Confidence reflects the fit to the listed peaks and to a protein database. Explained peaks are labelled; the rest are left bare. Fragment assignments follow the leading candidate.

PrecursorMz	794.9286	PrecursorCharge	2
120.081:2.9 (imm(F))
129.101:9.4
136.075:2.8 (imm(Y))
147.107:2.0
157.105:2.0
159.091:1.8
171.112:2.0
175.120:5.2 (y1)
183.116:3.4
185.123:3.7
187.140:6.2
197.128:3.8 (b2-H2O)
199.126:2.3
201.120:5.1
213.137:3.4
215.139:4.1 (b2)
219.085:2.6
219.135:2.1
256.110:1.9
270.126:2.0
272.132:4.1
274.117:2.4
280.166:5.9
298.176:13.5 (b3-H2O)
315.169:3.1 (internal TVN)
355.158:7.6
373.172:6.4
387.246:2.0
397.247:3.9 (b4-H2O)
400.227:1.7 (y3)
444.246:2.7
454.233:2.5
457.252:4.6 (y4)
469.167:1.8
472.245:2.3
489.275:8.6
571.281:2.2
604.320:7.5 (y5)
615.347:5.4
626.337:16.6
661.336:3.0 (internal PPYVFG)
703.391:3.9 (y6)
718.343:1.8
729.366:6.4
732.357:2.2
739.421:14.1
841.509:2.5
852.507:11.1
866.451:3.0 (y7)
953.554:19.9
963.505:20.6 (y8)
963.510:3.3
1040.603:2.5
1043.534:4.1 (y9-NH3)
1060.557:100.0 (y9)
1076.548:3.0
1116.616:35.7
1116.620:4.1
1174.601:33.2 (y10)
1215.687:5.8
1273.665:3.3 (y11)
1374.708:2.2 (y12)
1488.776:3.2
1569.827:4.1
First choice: LTTVNPPYVFGPQR, 0.99
Mods: none | Calculated mass: 1587.8409 Da | Intensity explained: 49% | Bond coverage: 11 of 13 | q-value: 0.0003

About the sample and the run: Protein cleavage by trypsin.